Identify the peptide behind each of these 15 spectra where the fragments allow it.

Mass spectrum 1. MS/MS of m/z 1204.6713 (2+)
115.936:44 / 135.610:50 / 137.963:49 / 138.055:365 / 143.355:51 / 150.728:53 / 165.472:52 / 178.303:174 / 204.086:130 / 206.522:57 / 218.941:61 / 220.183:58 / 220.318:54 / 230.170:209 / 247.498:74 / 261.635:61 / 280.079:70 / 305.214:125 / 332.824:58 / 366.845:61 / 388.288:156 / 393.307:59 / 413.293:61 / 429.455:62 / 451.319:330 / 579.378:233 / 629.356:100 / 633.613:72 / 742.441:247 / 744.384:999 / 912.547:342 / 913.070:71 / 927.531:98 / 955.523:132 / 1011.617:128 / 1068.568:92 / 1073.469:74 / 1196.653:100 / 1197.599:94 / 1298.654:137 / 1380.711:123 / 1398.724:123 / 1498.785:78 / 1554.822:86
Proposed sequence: not identified

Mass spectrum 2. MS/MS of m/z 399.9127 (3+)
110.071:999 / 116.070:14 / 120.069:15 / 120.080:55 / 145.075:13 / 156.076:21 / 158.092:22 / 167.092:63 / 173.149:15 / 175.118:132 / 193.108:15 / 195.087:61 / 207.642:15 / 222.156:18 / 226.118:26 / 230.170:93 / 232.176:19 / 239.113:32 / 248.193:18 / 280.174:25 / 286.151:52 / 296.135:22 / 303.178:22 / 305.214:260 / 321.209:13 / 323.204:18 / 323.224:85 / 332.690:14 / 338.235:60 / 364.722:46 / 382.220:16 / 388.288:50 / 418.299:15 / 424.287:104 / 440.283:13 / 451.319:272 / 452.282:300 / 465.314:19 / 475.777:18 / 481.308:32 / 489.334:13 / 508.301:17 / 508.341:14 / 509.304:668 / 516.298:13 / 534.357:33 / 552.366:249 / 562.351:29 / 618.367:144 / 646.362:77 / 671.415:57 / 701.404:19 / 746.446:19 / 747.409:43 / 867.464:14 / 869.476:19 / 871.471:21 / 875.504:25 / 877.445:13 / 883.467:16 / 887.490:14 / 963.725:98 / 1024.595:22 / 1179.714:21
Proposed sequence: no confident match

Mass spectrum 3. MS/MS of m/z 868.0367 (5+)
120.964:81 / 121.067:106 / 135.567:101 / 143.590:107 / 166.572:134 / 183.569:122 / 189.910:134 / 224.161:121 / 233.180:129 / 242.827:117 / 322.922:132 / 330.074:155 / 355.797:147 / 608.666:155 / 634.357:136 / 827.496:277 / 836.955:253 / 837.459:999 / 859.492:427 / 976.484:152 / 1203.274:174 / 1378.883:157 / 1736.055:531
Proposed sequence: unassigned

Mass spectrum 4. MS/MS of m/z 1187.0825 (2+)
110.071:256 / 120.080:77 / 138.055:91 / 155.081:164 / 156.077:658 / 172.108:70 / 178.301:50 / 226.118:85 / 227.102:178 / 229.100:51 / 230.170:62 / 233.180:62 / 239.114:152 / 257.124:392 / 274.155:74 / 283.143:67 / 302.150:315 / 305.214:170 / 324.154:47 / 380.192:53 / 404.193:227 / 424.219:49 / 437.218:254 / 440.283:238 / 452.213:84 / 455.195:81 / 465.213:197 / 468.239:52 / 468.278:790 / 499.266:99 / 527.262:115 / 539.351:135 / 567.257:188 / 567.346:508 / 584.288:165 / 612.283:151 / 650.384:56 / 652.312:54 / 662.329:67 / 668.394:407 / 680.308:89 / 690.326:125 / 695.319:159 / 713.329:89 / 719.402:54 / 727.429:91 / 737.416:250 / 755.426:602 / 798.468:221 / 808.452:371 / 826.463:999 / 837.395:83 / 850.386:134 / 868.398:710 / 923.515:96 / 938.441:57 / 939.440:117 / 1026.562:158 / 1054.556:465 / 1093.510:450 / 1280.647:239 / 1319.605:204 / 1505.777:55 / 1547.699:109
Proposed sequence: unassigned

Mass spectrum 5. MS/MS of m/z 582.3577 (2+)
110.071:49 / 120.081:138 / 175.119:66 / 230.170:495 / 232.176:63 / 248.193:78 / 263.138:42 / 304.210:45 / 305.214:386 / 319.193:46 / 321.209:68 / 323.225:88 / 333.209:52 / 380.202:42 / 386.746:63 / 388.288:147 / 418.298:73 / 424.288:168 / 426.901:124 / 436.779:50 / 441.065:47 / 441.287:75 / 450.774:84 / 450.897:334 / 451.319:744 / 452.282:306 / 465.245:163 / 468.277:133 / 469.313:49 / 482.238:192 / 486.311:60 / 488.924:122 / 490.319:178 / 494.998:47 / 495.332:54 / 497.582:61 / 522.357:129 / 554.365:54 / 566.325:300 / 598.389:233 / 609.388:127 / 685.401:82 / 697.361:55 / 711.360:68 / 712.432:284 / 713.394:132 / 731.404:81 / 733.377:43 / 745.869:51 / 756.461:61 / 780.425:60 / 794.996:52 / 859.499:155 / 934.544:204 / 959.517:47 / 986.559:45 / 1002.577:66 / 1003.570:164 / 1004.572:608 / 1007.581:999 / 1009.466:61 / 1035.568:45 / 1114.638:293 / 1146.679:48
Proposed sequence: no peptide assigned

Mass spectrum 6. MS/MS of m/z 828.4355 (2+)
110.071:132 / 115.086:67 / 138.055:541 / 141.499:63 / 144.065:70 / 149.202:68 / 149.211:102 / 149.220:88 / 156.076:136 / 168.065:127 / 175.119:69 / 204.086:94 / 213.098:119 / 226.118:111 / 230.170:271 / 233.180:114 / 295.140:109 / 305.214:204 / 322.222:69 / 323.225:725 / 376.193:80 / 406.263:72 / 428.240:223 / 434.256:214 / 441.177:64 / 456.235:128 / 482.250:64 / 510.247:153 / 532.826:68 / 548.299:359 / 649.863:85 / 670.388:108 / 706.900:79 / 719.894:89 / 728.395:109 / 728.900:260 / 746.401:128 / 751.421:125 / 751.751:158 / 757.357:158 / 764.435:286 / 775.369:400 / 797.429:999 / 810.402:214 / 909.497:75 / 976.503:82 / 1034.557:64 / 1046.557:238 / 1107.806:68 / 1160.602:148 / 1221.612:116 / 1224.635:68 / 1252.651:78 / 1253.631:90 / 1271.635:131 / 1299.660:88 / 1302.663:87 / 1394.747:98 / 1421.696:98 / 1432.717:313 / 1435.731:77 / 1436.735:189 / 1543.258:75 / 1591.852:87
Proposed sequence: unassigned

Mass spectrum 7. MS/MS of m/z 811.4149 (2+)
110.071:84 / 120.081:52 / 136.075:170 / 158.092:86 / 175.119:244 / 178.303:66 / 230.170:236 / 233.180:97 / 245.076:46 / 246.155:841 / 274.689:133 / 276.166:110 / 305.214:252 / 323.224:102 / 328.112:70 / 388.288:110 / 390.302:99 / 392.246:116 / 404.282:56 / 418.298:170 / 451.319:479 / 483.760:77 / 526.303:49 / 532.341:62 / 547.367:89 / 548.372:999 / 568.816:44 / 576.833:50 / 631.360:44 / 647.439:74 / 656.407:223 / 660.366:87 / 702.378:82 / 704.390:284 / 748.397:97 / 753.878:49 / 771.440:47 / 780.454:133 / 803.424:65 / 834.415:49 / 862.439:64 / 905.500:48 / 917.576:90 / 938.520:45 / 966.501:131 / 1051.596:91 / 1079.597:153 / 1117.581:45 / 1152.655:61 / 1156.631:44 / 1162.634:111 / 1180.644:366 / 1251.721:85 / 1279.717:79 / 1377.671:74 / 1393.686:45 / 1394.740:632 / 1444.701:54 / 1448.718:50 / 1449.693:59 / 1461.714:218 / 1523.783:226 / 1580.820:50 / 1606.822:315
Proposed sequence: [TMTpro]-SYFMESLVDAR
Chance of being right: 70%
Not ruled out: none close
Marked peaks: [(120.081, "Imm-F"), (136.075, "Imm-Y"), (158.092, "y1-NH3"), (175.119, "y1"), (246.155, "y2"), (305.214, "intact tag"), (392.246, "b1"), (660.366, "y6"), (702.378, "b3")]

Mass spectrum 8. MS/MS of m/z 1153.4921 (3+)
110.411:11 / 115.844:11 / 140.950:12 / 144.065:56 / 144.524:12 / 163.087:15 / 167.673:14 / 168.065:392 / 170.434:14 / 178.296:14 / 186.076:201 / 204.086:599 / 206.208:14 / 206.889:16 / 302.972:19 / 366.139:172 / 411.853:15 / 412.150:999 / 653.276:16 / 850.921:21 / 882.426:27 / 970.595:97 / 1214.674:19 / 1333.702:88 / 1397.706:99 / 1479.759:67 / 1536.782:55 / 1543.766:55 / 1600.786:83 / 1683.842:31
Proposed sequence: no peptide assigned

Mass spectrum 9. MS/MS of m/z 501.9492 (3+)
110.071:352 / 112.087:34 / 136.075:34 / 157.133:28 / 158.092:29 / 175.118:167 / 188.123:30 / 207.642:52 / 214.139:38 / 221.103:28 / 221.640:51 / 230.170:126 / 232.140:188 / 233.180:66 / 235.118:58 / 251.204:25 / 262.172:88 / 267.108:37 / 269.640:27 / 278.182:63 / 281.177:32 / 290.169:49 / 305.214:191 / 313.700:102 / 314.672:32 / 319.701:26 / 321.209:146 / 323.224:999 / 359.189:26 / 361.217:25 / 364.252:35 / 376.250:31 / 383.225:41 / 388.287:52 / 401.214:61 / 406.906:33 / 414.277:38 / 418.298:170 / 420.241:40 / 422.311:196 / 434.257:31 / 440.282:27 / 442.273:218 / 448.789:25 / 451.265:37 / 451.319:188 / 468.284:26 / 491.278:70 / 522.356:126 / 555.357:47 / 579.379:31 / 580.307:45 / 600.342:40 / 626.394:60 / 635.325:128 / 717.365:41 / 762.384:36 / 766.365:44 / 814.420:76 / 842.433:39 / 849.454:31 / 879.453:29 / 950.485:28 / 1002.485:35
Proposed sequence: none found

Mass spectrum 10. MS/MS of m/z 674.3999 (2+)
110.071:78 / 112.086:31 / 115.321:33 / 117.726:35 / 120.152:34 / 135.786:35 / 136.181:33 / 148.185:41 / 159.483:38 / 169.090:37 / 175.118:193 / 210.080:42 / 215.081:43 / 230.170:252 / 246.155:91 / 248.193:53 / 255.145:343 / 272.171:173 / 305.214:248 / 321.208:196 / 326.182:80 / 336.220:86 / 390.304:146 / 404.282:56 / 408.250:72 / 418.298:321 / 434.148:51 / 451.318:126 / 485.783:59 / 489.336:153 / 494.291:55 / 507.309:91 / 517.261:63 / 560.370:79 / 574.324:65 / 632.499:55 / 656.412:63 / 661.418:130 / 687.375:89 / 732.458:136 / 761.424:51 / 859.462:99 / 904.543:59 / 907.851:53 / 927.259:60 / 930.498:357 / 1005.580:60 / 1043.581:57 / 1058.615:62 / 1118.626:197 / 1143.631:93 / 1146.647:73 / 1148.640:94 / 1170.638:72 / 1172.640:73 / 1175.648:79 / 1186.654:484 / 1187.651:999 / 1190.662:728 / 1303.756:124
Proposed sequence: [TMTpro]-LAATATATAPR
Chance of being right: 99%
Not ruled out: none close
Modifications: a TMTpro tag on the N-terminus
Molecular formula: C52[13C]7H103N15[15N]2O18
Calculated mass: 1346.7843 Da
Precursor mass error: +0.7 ppm
Bond coverage: 9 of 10
Marked peaks: [(112.086, "Imm-R-NH3"), (175.118, "y1"), (255.145, "y2-NH3"), (272.171, "y2"), (305.214, "intact tag"), (326.182, "y3-NH3"), (390.304, "a1"), (418.298, "b1"), (489.336, "b2"), (560.370, "b3"), (661.418, "b4"), (687.375, "y7"), (732.458, "b5"), (859.462, "y9"), (904.543, "b7"), (930.498, "y10"), (1005.580, "b8"), (1058.615, "b9-H2O")]

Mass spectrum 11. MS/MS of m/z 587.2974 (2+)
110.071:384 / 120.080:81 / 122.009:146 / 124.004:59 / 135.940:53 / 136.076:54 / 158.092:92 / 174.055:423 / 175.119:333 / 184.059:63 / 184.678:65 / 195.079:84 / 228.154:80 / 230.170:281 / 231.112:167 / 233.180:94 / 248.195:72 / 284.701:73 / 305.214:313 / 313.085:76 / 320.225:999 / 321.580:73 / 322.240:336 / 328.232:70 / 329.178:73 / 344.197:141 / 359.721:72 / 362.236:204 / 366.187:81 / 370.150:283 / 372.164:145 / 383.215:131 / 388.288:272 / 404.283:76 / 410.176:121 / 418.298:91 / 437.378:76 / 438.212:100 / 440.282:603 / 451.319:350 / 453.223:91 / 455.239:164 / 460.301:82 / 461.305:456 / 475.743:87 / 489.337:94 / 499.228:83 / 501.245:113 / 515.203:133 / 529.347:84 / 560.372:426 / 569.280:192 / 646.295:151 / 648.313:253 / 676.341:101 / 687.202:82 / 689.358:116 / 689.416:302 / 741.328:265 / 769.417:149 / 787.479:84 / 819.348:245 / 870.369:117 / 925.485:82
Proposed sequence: not identified

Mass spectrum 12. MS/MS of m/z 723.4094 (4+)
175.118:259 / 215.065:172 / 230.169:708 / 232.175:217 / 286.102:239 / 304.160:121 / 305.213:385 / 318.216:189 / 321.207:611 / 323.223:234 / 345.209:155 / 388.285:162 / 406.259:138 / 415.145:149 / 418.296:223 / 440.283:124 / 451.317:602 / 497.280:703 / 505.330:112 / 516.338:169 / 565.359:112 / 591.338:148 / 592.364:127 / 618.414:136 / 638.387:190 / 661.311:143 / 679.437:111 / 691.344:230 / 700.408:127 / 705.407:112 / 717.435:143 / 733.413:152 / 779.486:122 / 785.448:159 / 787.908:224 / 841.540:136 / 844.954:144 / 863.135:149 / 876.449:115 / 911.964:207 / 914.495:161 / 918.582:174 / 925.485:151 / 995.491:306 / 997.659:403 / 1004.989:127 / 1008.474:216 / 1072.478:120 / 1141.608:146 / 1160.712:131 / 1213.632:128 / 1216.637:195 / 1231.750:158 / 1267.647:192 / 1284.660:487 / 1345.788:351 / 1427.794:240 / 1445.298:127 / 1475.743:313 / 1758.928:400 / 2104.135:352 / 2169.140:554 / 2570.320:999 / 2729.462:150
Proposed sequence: no confident match

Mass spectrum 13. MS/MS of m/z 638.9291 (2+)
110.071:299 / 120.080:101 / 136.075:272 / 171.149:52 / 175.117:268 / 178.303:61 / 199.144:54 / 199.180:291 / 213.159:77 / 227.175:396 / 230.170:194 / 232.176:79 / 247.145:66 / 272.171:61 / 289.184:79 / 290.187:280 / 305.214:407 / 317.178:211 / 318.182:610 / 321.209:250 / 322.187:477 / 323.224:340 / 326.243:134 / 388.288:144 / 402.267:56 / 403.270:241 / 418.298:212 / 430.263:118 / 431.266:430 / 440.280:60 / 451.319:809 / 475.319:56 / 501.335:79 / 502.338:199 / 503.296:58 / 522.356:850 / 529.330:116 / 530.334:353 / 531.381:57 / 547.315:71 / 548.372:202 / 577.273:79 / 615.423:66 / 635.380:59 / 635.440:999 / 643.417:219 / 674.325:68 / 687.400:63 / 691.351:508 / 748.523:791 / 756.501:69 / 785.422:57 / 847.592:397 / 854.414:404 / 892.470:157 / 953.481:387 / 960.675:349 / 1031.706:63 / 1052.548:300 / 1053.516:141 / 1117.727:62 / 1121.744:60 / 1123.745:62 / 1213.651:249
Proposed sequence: not identified

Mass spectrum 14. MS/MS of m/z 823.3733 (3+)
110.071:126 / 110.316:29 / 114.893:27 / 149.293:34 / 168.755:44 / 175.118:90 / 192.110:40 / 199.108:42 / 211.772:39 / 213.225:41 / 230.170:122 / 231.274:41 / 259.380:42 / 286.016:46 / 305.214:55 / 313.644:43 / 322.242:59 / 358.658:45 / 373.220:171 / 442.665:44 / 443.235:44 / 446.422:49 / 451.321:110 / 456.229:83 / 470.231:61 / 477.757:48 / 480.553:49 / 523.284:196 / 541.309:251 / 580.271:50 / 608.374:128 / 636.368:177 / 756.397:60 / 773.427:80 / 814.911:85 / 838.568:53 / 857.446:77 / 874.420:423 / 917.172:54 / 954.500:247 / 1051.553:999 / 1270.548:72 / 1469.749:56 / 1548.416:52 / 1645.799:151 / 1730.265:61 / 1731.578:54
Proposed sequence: unidentified

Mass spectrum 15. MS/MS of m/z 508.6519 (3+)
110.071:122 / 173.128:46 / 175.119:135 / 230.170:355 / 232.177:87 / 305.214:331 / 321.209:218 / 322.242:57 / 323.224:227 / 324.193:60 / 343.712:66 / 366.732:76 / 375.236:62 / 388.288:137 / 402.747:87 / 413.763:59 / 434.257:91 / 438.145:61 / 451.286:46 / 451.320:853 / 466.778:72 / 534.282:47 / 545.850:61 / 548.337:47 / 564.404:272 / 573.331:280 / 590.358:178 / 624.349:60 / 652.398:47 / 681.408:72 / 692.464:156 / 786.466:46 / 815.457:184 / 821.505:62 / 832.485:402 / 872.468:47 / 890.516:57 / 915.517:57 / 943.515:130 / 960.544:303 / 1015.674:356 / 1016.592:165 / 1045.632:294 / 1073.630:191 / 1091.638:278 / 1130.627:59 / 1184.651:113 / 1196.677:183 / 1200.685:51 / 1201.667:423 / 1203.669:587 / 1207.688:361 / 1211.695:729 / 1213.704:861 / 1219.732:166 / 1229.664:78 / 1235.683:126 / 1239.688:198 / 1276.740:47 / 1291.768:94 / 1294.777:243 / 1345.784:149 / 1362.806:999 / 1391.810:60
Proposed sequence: [TMTpro]-ERLEQIK[TMTpro]
Chance of being right: 90%
Not ruled out: none close
Modifications: a TMTpro tag on the N-terminus and a TMTpro tag on K7
Molecular formula: C55[13C]14H120N14[15N]4O19
Calculated mass: 1522.9328 Da
Precursor mass error: +0.7 ppm
Bond coverage: 6 of 6
Marked peaks: [(305.214, "intact tag"), (343.712, "b3-NH3++"), (402.747, "y4-NH3++"), (434.257, "b1"), (451.320, "y1"), (545.850, "y6++"), (564.404, "y2"), (573.331, "b2-NH3"), (590.358, "b2"), (692.464, "y3"), (815.457, "b4-NH3"), (821.505, "y4"), (832.485, "b4"), (943.515, "b5-NH3"), (960.544, "b5"), (1045.632, "a6"), (1073.630, "b6")]

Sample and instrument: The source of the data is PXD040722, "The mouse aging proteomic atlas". Species: Mus musculus. The protein sample was treated with trypsin for digestion. The instrument was Orbitrap Fusion Lumos.